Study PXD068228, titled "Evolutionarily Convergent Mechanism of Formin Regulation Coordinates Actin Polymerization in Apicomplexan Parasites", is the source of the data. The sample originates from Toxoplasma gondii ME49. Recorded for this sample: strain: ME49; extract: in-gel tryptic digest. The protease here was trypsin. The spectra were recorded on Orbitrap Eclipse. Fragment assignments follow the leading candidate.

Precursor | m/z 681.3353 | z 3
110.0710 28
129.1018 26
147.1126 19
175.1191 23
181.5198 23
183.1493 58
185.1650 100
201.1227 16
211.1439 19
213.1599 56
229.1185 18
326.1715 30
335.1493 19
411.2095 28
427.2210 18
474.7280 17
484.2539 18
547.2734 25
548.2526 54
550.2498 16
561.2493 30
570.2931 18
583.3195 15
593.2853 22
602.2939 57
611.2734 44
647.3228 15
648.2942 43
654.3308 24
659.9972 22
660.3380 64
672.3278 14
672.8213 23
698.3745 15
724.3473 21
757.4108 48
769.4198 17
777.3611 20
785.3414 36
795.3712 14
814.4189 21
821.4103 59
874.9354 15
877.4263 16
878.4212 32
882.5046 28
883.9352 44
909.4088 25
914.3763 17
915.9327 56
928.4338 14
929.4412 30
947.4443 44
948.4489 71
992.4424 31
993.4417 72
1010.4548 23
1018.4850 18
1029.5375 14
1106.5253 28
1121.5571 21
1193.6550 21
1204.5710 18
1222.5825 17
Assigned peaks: imm H at 110.0710, y1 at 175.1191, a2 at 185.1650, b2 at 213.1599, y2 at 335.1493, y4 at 561.2493, precursor-CH4SO³⁺ at 659.9972, b7 at 769.4198, y6 at 785.3414, b8 at 882.5046, y7 at 914.3763, b9 at 1029.5375, b11-CH4SO at 1193.6550
Potential peptides:
* LVDRVDALM[Oxidation]VEHSPEC[Carbamidomethyl]R (confident, 99%)
Formula: C84H140N26O29S2; Calculated mass: 2040.9721 Da; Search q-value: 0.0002; Source protein: fructose-bisphosphatase (TGME49_247510, A0A125YGG4); Protein's organism: Toxoplasma gondii; Neutral mass: 2040.984 Da